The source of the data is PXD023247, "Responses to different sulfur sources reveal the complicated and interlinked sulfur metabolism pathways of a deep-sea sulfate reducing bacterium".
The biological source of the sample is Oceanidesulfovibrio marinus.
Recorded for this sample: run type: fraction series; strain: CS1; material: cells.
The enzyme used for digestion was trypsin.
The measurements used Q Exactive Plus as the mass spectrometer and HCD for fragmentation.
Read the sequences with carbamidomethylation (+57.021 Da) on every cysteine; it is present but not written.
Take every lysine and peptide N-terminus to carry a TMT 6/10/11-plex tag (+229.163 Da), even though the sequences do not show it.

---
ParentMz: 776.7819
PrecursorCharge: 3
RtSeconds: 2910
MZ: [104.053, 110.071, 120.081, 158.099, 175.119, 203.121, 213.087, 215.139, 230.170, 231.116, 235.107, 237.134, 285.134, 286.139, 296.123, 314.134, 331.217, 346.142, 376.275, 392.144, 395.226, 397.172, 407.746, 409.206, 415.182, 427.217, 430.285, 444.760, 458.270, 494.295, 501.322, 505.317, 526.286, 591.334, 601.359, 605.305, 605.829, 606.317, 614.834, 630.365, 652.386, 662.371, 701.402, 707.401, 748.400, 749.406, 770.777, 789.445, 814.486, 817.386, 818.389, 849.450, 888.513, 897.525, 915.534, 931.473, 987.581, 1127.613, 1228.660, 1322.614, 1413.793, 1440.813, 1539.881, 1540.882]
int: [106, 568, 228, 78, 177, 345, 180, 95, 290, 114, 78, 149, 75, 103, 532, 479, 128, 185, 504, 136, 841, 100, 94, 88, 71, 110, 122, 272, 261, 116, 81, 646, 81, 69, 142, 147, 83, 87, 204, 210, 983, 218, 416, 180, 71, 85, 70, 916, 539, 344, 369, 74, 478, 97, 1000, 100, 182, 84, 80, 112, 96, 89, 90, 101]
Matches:
  TVAEAITPDTLVVHFEK, probability 99%
Elemental formula: C101[13C]8H176N22[15N]2O31; Backbone bonds with an ion: 15 of 16; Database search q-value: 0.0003; From protein: DUF2156 domain-containing protein (DQK91_00565, A0A6P1ZKI3); Protein's organism: Oceanidesulfovibrio marinus; Termini: one end was not made by the enzyme; Residues the ladder does not order: P8-D9
Ions assigned:
* 110.071 = imm. H
* 120.081 = imm. F
* 213.087 = int(PD)
* 215.139 = int(IT)
* 230.170 = intact tag
* 237.134 = int(VH)
* 285.134 = int(HF)
* 296.123 = int(TPD-H2O)
* 314.134 = int(TPD)
* 331.217 = b1
* 376.275 = y1
* 395.226 = y4++
* 415.182 = int(TPDT)
* 427.217 = int(ITPD)
* 430.285 = b2
* 444.760 = y5++
* 494.295 = y6++
* 501.322 = b3
* 505.317 = y2
* 526.286 = int(PDTLV)
* 601.359 = y8++
* 630.365 = b4
* 652.386 = y3
* 701.402 = b5
* 707.401 = y10++
* 749.406 = y11-NH3++
* 770.777 = prec-H2O+++
* 789.445 = y4
* 814.486 = b6
* 888.513 = y5
* 897.525 = b7-H2O
* 915.534 = b7
* 987.581 = y6
* 1127.613 = b9
* 1228.660 = b10
* 1413.793 = y10
* 1440.813 = b12
* 1539.881 = b13
* 1540.882 = b13 iso1